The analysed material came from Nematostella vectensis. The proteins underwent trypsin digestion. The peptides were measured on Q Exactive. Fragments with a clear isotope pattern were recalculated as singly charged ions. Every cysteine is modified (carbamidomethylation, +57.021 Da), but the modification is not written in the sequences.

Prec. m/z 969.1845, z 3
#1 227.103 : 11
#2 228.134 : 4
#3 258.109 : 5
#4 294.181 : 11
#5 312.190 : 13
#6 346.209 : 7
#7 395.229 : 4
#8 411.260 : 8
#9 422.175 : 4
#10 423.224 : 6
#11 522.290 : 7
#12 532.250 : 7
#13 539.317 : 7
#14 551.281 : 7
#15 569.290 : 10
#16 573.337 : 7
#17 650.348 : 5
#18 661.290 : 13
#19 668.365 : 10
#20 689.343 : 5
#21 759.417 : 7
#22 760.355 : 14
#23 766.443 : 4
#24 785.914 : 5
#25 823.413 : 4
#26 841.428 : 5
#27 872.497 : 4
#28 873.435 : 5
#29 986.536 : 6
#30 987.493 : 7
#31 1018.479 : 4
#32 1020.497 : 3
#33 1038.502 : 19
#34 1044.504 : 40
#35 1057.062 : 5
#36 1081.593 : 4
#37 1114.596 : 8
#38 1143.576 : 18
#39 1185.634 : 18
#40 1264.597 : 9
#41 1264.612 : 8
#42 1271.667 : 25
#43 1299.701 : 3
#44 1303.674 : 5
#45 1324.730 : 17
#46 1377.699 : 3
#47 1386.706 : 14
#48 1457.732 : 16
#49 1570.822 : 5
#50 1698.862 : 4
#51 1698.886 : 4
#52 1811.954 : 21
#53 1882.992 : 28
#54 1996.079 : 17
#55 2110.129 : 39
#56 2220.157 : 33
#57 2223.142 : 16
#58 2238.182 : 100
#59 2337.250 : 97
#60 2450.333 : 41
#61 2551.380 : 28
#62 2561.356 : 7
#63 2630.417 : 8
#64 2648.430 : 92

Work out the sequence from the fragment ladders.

The precursor's neutral mass is 2904.532 Da, given m/z 969.1845 and charge 3+.

y ladder, starting at 19.018 for water plus a proton, read from the C-terminus:
y? 532.250: +513.232 = an unresolved gap
y? 661.290: +129.040 = E
y? 760.355: +99.065 = V
y? 873.435: +113.080 = L/I
y? 987.493: +114.058 = N
y? 1044.504: +57.011 = G
y? 1143.576: +99.072 = V
y? 1271.667: +128.091 = K
y? 1386.706: +115.039 = D
y? 1457.732: +71.026 = A
y? 1570.822: +113.090 = L/I
y? 1698.886: +128.064 = Q
y? 1811.954: +113.068 = L/I
y? 1882.992: +71.038 = A
y? 1996.079: +113.087 = L/I
y? 2110.129: +114.050 = N
y? 2238.182: +128.053 = Q
y? 2337.250: +99.068 = V
y? 2450.333: +113.083 = L/I
y? 2551.380: +101.047 = T
y? 2648.430: +97.050 = P
From the last y ion to the intact peptide (MH+): 257.11 = a mass that would fit A + W, or E + Q

From a start of one proton (1.007), the b ions read from the N-terminal end:
b? 258.109: +257.102 = a mass that would fit A + W, or C(+57.02) + P, or E + Q
b? 569.290: +311.181 = an unresolved gap
b? 668.365: +99.075 = V

Combined: {257.102}PTLVQNLALQLADKVGNLVE{513.232}. These steps give only the mass of each gap. L is written for L/I.

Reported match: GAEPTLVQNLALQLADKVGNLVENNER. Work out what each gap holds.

- GAE: calculated 257.101, observed 257.102
- NNER: calculated 513.230, observed 513.232
Peptide mass: 2904.530 Da (calculated).

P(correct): 0.99
Assigned peaks:
m/z 2238.182: y20
m/z 2337.250: y21
m/z 2648.430: y24
m/z 2450.333: y22
m/z 1044.504: y9
m/z 2110.129: y19
m/z 2220.157: y20-H2O
m/z 1882.992: y17
m/z 2551.380: y23
m/z 1271.667: y11
m/z 1811.954: y16
m/z 1143.576: y10
m/z 1996.079: y18
m/z 1324.730: y24²⁺
m/z 1457.732: y13
m/z 760.355: y6
m/z 1386.706: y12
m/z 312.190: int PTL
m/z 661.290: y5
m/z 294.181: int PTL-H2O
m/z 227.103: int EP
m/z 668.365: b7
m/z 569.290: b6
m/z 2630.417: y24-H2O
m/z 411.260: int PTLV
m/z 539.317: int PTLVQ
m/z 532.250: y4
m/z 987.493: y8
m/z 551.281: b6-H2O
m/z 841.428: y15-NH3²⁺
m/z 650.348: b7-H2O
m/z 785.914: y14²⁺
m/z 258.109: b3
m/z 873.435: y7
m/z 1570.822: y14
m/z 1698.886: y15
m/z 228.134: int VQ